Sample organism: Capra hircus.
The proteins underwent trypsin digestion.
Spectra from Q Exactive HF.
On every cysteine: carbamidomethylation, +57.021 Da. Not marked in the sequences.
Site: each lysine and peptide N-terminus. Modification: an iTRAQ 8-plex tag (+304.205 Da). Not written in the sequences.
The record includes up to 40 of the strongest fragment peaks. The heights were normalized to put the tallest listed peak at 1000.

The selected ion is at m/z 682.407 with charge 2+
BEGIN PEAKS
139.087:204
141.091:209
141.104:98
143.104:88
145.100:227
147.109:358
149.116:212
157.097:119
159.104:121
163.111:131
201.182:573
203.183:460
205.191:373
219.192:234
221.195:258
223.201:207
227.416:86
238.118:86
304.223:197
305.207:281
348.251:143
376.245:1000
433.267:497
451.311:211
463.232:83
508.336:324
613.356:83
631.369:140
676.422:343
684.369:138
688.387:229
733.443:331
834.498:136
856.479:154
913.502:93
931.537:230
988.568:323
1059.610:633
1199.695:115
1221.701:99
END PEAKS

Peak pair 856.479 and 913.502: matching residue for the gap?
The gap equals 57.023 and corresponds to glycine (G), which has a residue mass of 57.021.

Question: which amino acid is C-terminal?
Lysine (K).

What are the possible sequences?
AGPTGPAGK
How sure: almost certain

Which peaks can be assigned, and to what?
a1 = 348.251, b1 = 376.245, b2 = 433.267, y1 = 451.311, y2 = 508.336, b4-H2O = 613.356, b4 = 631.369, y4 = 676.422, b5 = 688.387, y5 = 733.443, y6 = 834.498, b7 = 856.479, b8 = 913.502, y7 = 931.537, y8 = 988.568

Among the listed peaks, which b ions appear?
b1, b2, b4, b5, b7 and b8.